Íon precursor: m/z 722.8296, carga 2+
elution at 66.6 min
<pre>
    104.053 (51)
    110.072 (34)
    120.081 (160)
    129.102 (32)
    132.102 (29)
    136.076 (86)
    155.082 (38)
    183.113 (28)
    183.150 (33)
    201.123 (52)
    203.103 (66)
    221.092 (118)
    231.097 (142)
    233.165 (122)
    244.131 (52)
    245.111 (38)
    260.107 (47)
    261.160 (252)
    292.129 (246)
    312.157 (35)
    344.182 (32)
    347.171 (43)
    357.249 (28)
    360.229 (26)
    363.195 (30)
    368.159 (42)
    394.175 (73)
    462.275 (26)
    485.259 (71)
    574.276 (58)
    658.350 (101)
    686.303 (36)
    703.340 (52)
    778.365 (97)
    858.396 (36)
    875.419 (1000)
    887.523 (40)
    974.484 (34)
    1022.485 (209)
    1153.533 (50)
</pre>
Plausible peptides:
1. YGAMFPGFGGMRPG, highly likely, 90%
Chemical formula: C66H93N17O16S2; Monoisotopic mass: 1443.6428 Da; Precursor mass error: +1.3 ppm; Explained intensity: 59%; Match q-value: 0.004; Order taken from the database: Y1-G2, G7-F8, G9-G14
Peak identities: y9 = 875.42; b3 = 292.13; y10 = 1022.49; immonium F = 120.08; b2 = 221.09; y8 = 778.37; immonium Y = 136.08; y6 = 574.28; immonium M = 104.05; y11 = 1153.53; int(GAM) = 260.11; y2-H2O = 155.08; y9-NH3 = 858.40

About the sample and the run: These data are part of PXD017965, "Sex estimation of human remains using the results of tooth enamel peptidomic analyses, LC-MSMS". Organism of origin: Homo sapiens. The study tests whether LC-MS/MS peptidomics of tooth enamel can estimate the sex of human remains by detecting X- and Y-chromosome amelogenin peptides. Teeth from 23 individuals of different archaeological age, preservation state and tooth generation (deciduous and permanent) were acid-etched and analysed. Two teeth were etched three times in succession; the others were etched once. Recorded for this sample: material: tooth enamel (archaeological remains). The peptides went into the measurement without being digested by a protease. The data come from Q Exactive.